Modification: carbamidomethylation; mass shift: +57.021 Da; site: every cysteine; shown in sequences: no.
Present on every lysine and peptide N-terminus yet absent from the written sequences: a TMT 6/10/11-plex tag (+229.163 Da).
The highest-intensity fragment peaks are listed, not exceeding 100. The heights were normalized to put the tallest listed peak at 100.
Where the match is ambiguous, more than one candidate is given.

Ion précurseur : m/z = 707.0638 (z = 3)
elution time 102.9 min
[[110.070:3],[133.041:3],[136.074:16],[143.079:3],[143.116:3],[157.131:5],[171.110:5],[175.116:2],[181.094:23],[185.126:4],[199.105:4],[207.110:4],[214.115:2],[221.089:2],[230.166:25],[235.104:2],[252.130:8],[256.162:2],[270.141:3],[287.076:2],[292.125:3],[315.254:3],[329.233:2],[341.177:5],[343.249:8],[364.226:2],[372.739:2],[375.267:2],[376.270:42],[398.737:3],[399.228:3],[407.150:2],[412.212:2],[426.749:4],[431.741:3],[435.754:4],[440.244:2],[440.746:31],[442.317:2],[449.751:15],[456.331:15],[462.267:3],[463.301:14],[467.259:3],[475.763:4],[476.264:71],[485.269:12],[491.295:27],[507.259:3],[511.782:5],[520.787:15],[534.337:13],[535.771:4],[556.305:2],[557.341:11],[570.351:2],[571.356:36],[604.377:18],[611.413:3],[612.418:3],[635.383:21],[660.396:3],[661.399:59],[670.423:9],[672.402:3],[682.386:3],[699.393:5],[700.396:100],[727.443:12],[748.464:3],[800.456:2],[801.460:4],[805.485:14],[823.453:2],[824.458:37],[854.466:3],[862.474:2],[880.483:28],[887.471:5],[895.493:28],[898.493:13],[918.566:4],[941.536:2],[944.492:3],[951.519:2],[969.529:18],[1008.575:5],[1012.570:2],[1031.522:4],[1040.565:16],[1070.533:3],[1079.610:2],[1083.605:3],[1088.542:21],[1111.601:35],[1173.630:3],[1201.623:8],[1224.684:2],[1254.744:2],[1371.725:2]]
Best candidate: VLDLGCGSGLLGITASK - highly likely
Precursor error: -20.2 ppm | Explained intensity: 22% | Bonds covered: 16 of 16 | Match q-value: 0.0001 | Protein match: Histidine protein methyltransferase 1 homolog (Mettl18, Q9CZ09) | Organism: Mus musculus | Measured neutral mass: 2118.170 Da
Identified fragments:
- 376.270: y1
- 230.166: cleaved tag
- 1088.542: b9
- 635.383: y4
- 805.485: y6
- 463.301: y2
- 534.337: y3
- 727.443: b5
- 557.341: b3
- 670.423: b4
- 1201.623: b10
- 887.471: b6
- 1031.522: b8
- 918.566: y7
- 133.041: Imm-C(cam)
- 748.464: y5
- 1070.533: b9-H2O
- 944.492: b7
- 1173.630: a10
- 1371.725: b12
- 329.233: b1
- 442.317: b2

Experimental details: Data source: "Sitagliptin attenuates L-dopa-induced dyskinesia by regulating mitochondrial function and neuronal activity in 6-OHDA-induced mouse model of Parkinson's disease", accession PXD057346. Taxon: Mus musculus. Conditions of this sample: run type: fraction series; material: striatum; mixed conditions: vehicle + L-dopa and sitagliptin + L-dopa; fraction: fraction 01. Peptides were generated by digestion with trypsin. Fragmentation by HCD; spectra measured on Orbitrap Exploris 240.